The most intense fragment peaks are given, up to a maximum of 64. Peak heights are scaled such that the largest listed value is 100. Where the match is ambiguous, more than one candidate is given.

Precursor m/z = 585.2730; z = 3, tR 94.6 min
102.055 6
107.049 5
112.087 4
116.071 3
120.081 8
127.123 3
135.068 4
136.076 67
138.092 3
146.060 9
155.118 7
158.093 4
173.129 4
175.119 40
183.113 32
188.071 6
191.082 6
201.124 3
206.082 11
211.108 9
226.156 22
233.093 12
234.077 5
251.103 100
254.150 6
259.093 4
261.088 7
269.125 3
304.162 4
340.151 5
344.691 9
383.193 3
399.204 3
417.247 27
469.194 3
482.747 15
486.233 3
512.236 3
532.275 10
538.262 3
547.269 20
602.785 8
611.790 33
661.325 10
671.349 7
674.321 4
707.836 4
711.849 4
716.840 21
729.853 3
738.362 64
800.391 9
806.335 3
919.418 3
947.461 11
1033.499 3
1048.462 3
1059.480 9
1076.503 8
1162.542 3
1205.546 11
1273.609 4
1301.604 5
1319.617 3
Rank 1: D[Dehydrated]YATVEEFERDLER (60%) / DYAT[Dehydrated]VEEFERDLER (20%)
Same sequence; the site is what is uncertain.
Peaks accounted for for the leading candidate:
102.055 6 imm E
107.049 5 n/a
112.087 4 imm R-NH3
116.071 3 n/a
120.081 8 imm F
127.123 3 n/a
135.068 4 n/a
136.076 67 imm Y
138.092 3 n/a
146.060 9 n/a
155.118 7 n/a
158.093 4 y1-NH3
173.129 4 internal TV-CO
175.119 40 y1
183.113 32 internal TV-H2O
188.071 6 n/a
191.082 6 n/a
201.124 3 internal TV
206.082 11 n/a
211.108 9 n/a
226.156 22 n/a
233.093 12 a2
234.077 5 n/a
251.103 100 n/a
254.150 6 n/a
259.093 4 internal EE
261.088 7 b2
269.125 3 n/a
304.162 4 y2
340.151 5 n/a
344.691 9 y5(2+)
383.193 3 n/a
399.204 3 n/a
417.247 27 y3
469.194 3 n/a
482.747 15 y7(2+)
486.233 3 n/a
512.236 3 n/a
532.275 10 y4
538.262 3 y8-H2O(2+)
547.269 20 y8(2+)
602.785 8 y9-H2O(2+)
611.790 33 y9(2+)
661.325 10 y10(2+)
671.349 7 y5-NH3
674.321 4 n/a
707.836 4 n/a
711.849 4 y11(2+)
716.840 21 n/a
729.853 3 n/a
738.362 64 y12-H2O(2+)
800.391 9 y6-NH3
806.335 3 n/a
919.418 3 n/a
947.461 11 y7-NH3
1033.499 3 n/a
1048.462 3 n/a
1059.480 9 n/a
1076.503 8 y8-NH3
1162.542 3 n/a
1205.546 11 y9-NH3
1273.609 4 n/a
1301.604 5 n/a
1319.617 3 n/a

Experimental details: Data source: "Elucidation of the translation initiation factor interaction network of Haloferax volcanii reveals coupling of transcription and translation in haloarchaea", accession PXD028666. Sample organism: Haloferax volcanii. Sample details: material: cytoplasmic extract, nickel affinity eluate; extract: His6-tag co-affinity isolation, tryptic digest. The digestion used trypsin. Instrument: LTQ Orbitrap Velos; fragmentation: HCD.